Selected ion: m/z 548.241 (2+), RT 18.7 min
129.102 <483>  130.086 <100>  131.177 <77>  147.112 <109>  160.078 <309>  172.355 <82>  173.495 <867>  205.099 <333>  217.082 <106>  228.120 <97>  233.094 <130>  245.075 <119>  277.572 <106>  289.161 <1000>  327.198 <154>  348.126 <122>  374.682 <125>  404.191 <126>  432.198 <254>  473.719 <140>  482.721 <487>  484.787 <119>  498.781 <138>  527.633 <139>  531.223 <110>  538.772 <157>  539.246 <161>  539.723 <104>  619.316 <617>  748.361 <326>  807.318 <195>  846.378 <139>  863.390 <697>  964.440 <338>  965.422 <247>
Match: MTDESKDNR (confidence 99%)
Chemical formula: C41H70N14O19S; Calculated mass: 1094.4662 Da; Bonds covered: 6 of 8; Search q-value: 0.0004; Protein: Dedicator of cytokinesis protein 2 (Dock2, Q8C3J5); Protein's organism: Mus musculus; Observed mass: 1094.467 Da
Fragment annotation: 205.099 a2, 217.082 internal TD, 233.094 b2, 289.161 y2, 348.126 b3, 374.682 y6++, 404.191 y3, 432.198 y7++, 473.719 y8-H2O++, 482.721 y8++, 539.723 parent-NH3++, 619.316 y5, 748.361 y6, 807.318 b7, 863.390 y7, 964.440 y8

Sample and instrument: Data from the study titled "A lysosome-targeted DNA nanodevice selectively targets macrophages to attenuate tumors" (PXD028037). Biological source: Mus musculus. Protein digestion was performed with trypsin. Measured on Orbitrap Fusion Lumos (HCD).